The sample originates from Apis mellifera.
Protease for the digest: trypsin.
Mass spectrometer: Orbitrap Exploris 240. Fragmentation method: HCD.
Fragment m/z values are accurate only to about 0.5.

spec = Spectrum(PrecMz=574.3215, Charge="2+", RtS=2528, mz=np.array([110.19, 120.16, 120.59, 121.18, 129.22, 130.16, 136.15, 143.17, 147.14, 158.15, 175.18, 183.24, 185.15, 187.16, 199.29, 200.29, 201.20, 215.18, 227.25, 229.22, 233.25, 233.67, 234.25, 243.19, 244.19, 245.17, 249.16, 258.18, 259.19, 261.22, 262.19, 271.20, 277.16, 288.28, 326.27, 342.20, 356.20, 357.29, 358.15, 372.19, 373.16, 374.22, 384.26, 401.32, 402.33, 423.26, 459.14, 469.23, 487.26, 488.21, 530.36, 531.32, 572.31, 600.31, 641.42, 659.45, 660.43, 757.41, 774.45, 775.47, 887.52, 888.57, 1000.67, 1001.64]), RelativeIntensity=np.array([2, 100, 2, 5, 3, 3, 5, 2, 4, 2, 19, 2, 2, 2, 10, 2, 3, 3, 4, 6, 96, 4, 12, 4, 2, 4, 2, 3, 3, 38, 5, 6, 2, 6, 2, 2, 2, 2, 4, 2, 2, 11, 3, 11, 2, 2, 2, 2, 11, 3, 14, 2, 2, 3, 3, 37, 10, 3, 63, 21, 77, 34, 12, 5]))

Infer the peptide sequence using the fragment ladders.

Neutral mass 1146.628 Da (precursor m/z 574.3215, 2+).

The y ions, taken from the C-terminus, build up from water plus a proton (19.018):
y1 175.18: +156.16 = R
y2 288.28: +113.10 = L/I
y3 401.32: +113.04 = L/I
y4 530.36: +129.04 = E
y5 659.45: +129.09 = E
y6 774.45: +115.00 = D
y7 887.52: +113.07 = L/I
y8 1000.67: +113.15 = L/I
Intact peptide (MH+) less the final y ion: 146.97 = F

The b series goes from the N-terminus, and its starting value is a proton (1.007):
b2 261.22: +260.21 = possibly E + M, or F + L/I, or L/I + M(+15.99), or P + Y (order not shown)
b3 374.22: +113.00 = L/I

So the match is FLIDEEILR, and its mass works out to 1146.628 Da. Note that the steps do not separate L from I.

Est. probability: 99%
Fragment assignments:
ion	m/z
y1+	175.18
y2+	288.28
y3+	401.32
y4+	530.36
y5+	659.45
y6+	774.45
y7+	887.52
y8+	1000.67
b2+	261.22
b3+	374.22
y2-NH3+	271.20
y3-NH3+	384.26
y5-H2O+	641.42
y6-NH3+	757.41
b2-H2O+	243.19
b3-H2O+	356.20
b5-H2O+	600.31
a2+	233.25
y3+ iso1	402.33
y4+ iso1	531.32
y5+ iso1	660.43
y6+ iso1	775.47
y7+ iso1	888.57
y8+ iso1	1001.64